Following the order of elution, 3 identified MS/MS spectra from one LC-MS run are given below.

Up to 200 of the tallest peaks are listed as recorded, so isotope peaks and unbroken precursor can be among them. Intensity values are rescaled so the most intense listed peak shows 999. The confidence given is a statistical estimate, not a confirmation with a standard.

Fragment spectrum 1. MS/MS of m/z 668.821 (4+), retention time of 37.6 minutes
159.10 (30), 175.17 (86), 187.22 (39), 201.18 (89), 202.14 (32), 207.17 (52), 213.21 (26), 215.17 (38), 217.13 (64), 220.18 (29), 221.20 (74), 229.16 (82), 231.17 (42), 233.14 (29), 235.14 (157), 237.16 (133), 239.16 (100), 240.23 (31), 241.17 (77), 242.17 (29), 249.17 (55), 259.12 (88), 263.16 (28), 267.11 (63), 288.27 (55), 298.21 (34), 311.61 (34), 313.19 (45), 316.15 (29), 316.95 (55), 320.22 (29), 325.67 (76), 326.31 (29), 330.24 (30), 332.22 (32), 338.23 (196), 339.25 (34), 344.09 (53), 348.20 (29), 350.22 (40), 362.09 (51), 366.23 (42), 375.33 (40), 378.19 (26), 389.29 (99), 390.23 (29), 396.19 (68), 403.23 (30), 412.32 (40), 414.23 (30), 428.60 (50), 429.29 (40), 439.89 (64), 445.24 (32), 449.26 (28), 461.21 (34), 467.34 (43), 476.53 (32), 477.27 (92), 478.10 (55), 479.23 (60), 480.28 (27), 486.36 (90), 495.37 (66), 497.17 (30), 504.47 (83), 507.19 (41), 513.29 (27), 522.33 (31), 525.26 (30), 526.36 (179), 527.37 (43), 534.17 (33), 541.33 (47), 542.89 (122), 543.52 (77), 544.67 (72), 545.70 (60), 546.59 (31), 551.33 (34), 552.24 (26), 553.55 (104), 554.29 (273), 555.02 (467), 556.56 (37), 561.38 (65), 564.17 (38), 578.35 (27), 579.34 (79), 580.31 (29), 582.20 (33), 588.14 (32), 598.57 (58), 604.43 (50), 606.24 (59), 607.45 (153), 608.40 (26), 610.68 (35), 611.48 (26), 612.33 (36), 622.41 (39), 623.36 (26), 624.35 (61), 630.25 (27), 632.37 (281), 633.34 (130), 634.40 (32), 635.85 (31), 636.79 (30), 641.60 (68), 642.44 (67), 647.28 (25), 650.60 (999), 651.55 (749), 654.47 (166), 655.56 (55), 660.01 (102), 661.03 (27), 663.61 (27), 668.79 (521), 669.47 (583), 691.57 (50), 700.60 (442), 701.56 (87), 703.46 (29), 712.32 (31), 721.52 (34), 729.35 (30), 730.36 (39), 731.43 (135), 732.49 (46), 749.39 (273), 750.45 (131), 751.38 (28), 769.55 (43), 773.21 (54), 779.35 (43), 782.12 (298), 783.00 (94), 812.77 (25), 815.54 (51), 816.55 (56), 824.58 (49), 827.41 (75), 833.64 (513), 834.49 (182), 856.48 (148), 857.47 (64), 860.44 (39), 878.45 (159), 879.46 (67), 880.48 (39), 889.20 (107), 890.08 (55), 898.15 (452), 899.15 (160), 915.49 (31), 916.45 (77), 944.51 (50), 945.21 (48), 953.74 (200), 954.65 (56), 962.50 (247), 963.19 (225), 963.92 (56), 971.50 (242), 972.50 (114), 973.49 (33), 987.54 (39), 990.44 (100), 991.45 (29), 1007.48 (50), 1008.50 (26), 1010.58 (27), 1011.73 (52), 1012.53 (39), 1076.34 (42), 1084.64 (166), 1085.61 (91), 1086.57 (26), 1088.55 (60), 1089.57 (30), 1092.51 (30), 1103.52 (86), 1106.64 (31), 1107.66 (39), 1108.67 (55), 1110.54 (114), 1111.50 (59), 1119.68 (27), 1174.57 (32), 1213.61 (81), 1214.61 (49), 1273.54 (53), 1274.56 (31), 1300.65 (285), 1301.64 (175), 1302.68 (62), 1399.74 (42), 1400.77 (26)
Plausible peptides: {"VHTPSGAVEECYVSELDSDKHTIR": "90%"}
Annotation: y1 (175.17), b2 (237.16), y2 (288.27), b3 (338.23), y3 (389.29), y3 iso1 (390.23), y8++ (486.36), b10++ (504.47), b5 (522.33), y4 (526.36), y4 iso1 (527.37), y9++ (542.89), b6 (579.34), b6 iso1 (580.31), y10++ (607.45), b7-H2O (632.37), b7-H2O iso1 (633.34), y5 (654.47), y5 iso1 (655.56), y12++ (700.60), b8-H2O (731.43), b8-H2O iso1 (732.49), b8 (749.39), b8 iso1 (750.45), y6 (769.55), y13++ (782.12), y14++ (833.64), y7 (856.48), y7 iso1 (857.47), b9 (878.45), b9 iso1 (879.46), y15++ (898.15), y16++ (962.50), y8 (971.50), y8 iso1 (972.50), b10 (1007.48), b10 iso1 (1008.50), y9 (1084.64), y9 iso1 (1085.61), b11 (1110.54), b11 iso1 (1111.50), y10 (1213.61), y10 iso1 (1214.61), b12 (1273.54), b12 iso1 (1274.56), y11 (1300.65), y11 iso1 (1301.64), y12 (1399.74), y12 iso1 (1400.77)

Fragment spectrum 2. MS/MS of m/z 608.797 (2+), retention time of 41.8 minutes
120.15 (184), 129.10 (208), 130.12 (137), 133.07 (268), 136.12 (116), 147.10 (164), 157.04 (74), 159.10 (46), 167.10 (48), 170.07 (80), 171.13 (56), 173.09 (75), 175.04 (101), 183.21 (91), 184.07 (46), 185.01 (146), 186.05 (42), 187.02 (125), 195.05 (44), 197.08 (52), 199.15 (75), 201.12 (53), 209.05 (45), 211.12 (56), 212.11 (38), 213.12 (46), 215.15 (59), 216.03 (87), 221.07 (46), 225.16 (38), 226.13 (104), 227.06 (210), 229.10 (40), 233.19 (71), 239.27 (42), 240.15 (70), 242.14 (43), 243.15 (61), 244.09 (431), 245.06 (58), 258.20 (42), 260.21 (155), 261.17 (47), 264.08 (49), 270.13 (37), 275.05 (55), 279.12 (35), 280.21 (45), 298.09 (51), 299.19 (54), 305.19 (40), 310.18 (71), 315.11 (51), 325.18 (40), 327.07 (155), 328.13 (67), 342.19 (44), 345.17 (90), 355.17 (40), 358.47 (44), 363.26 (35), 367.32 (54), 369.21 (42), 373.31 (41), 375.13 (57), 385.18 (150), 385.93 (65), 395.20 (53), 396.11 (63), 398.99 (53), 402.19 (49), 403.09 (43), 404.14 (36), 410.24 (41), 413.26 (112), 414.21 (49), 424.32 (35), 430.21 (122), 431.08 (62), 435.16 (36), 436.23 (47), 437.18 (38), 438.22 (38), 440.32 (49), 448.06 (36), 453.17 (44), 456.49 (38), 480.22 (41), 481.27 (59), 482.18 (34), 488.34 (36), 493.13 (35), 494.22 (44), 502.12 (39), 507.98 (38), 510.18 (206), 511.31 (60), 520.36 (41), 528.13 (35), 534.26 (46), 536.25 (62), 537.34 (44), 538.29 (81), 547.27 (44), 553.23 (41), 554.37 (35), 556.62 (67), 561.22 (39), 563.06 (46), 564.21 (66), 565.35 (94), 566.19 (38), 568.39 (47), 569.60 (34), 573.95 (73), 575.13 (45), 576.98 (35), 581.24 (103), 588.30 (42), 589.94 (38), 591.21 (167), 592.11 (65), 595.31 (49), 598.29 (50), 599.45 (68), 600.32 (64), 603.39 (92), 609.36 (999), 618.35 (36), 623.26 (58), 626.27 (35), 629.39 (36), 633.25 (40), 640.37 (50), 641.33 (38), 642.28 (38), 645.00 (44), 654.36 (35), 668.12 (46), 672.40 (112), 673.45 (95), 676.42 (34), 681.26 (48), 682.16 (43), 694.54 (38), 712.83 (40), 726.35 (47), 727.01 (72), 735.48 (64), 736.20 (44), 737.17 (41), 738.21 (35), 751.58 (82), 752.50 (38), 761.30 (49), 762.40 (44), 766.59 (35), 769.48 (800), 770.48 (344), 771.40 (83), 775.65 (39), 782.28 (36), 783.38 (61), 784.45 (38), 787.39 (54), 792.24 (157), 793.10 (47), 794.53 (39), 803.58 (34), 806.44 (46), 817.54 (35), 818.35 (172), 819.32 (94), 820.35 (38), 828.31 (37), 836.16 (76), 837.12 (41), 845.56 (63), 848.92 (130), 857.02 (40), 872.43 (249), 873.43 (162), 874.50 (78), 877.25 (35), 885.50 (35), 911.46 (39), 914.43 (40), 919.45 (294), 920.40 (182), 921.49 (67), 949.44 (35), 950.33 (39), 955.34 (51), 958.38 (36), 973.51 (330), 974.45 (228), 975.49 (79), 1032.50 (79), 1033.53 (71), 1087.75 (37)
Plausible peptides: {"DQTCPPSIDLK": "90%"}
Annotation: y1-H2O (129.10), y1 (147.10), a2 (216.03), b2-H2O (226.13), b2-NH3 (227.06), b2 (244.09), y2 (260.21), b3-H2O (327.07), b3 (345.17), b4-H2O (430.21), b4 (448.06), y4 (488.34), b6 (642.28), y6-H2O (654.36), y6 (672.40), y7 (769.48), y7 iso1 (770.48), y8 (872.43), y8 iso1 (873.43), y9 (973.51), y9 iso1 (974.45)

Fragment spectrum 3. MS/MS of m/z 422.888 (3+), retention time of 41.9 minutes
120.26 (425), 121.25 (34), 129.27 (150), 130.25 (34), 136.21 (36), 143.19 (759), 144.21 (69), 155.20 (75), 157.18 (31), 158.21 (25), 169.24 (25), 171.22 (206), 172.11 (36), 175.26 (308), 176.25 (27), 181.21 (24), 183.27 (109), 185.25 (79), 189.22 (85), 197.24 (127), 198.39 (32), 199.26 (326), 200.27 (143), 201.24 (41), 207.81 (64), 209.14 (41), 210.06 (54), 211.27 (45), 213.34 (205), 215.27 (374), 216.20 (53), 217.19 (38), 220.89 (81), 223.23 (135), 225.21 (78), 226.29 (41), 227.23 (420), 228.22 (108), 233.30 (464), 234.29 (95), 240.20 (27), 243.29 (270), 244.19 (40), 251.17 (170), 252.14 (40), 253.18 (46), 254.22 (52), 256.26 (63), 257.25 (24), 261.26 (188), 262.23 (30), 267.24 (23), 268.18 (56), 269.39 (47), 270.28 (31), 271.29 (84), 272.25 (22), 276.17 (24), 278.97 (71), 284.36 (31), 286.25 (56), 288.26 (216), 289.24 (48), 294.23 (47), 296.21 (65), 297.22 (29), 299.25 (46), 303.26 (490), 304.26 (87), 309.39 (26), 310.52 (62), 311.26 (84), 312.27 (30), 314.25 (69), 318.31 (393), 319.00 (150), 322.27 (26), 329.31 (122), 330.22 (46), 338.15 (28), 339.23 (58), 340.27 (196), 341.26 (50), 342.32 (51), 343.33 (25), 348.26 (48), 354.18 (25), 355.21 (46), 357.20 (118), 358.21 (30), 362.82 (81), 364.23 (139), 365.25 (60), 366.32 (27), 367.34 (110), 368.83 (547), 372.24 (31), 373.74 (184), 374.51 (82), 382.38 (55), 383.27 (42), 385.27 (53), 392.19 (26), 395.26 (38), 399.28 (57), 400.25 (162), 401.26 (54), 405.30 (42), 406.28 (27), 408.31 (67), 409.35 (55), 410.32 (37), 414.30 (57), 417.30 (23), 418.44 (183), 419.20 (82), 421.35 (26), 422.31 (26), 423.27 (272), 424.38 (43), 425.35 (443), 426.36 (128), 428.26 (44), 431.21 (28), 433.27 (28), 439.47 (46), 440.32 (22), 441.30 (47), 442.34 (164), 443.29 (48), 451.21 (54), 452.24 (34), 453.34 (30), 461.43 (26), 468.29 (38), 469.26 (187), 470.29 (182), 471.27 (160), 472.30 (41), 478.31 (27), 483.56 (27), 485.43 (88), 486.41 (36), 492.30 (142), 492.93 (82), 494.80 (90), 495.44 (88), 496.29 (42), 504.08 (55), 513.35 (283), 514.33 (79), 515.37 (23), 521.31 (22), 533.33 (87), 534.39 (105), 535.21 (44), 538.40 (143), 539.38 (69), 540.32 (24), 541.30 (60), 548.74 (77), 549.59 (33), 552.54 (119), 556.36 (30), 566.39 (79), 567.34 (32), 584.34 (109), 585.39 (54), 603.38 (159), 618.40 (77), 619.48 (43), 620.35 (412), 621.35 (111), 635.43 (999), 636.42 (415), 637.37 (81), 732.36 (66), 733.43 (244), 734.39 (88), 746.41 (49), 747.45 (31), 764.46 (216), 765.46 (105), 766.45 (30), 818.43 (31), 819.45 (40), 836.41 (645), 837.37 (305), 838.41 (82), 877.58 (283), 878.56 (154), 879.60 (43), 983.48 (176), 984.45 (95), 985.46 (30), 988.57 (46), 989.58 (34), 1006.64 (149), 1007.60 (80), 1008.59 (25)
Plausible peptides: {"AVLFCLSDDKR": "90%"}
Annotation: immonium F (120.26), a2 (143.19), b2 (171.22), y1 (175.26), a3 (256.26), y2 (303.26), y6++ (367.34), y3-H2O (400.25), b8++ (425.35), y8++ (492.30), y4 (533.33), b5 (534.39), b5 iso1 (535.21), y5 (620.35), y5 iso1 (621.35), y6 (733.43), y7 (836.41), y7 iso1 (837.37), y8 (983.48), y8 iso1 (984.45)

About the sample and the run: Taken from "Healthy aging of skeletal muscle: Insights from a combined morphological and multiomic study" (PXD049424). The sample derives from Homo sapiens. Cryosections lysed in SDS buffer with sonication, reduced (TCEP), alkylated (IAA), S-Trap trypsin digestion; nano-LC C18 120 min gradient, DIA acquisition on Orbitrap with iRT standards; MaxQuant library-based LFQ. Experimental condition: material: skeletal muscle biopsy; clinical group: healthy (no neuromuscular disorder); extract: whole tissue protein lysate, tryptic digest. Proteins were cut into peptides with trypsin. Spectra were recorded on Orbitrap Fusion Lumos using HCD fragmentation. Low-resolution MS/MS; allow 0.5 m/z on fragment masses.